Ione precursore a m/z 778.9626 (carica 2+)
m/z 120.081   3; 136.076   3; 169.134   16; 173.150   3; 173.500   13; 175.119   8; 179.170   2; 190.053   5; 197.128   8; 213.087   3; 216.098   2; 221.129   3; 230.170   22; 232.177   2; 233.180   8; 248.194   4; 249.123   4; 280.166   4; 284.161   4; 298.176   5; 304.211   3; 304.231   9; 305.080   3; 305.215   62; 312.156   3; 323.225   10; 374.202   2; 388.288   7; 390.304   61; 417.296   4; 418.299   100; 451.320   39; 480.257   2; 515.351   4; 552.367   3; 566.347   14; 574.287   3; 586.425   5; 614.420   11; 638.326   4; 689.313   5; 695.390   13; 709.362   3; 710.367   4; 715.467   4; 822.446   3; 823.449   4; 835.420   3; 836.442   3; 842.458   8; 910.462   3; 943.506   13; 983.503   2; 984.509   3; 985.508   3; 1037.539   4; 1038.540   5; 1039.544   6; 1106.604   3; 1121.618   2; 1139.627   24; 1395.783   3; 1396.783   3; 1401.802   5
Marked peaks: [(451.320, "y1"), (566.347, "y2"), (695.390, "y3"), (842.458, "y4"), (943.506, "y5"), (1139.627, "y7"), (418.299, "b1"), (515.351, "b2"), (614.420, "b3"), (715.467, "b4"), (1106.604, "b7"), (1121.618, "y7-18"), (390.304, "a1"), (586.425, "a3"), (169.134, "PV-28 internal"), (197.128, "PV internal"), (221.129, "TF-28 internal"), (249.123, "TF internal"), (280.166, "PVT-18 internal"), (298.176, "PVT internal"), (574.287, "PVTFE internal"), (689.313, "PVTFED internal"), (120.081, "immonium F"), (305.215, "tag ion")]
Best candidate: (+304.21)-LPVTFEDK(+304.21), 0.99
Formula: C60[13C]14H119N11[15N]4O20
Calculated mass: 1555.9107 Da
Mass error: -0.0 ppm
Share of listed intensity explained: 69%
Measured neutral mass: 1555.911 Da
Order not fixed by the main ion series: none

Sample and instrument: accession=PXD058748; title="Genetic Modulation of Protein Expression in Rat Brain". Sample origin: Rattus norvegicus. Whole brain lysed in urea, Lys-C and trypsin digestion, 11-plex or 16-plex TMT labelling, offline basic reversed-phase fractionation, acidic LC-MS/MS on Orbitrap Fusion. Experimental condition: material: whole brain. Enzymatic digestion was performed using trypsin. Mass spectrometer: Orbitrap Fusion. Fragmentation method: HCD.